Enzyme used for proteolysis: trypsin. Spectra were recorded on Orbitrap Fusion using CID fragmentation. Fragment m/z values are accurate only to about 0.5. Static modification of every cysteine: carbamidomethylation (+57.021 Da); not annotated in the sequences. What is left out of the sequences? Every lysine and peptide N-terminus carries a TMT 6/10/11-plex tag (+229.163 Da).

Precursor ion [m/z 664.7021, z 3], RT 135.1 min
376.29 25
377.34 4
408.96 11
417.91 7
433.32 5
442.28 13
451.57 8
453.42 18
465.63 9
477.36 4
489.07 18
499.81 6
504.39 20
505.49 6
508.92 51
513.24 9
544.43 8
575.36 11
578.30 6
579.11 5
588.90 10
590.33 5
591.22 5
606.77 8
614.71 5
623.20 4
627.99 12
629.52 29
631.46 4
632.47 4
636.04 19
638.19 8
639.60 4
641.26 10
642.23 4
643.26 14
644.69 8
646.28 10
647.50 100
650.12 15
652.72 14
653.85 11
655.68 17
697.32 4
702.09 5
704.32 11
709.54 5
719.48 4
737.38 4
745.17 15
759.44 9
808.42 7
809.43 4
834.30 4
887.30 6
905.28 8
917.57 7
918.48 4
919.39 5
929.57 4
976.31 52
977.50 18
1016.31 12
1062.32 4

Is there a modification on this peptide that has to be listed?
No, nothing to report.

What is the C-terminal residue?
It is lysine (K).

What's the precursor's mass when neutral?
1991.084 Da [(m/z − 1.00728) × 3].

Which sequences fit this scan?
TFLGWAAPGSAEAQK
How sure: secure

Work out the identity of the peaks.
{"y1": 376.29, "y2": 504.39, "y3": 575.36, "y4": 704.32, "y7": 919.39, "y8^2": 508.92, "y9^2": 544.43, "b5": 834.30, "b6^2": 453.42, "b7": 976.31, "b7^2": 489.07, "b13^2": 745.17, "b11-18^2": 636.04, "y1 iso1": 377.34, "y2 iso1": 505.49, "b7 iso1": 977.50}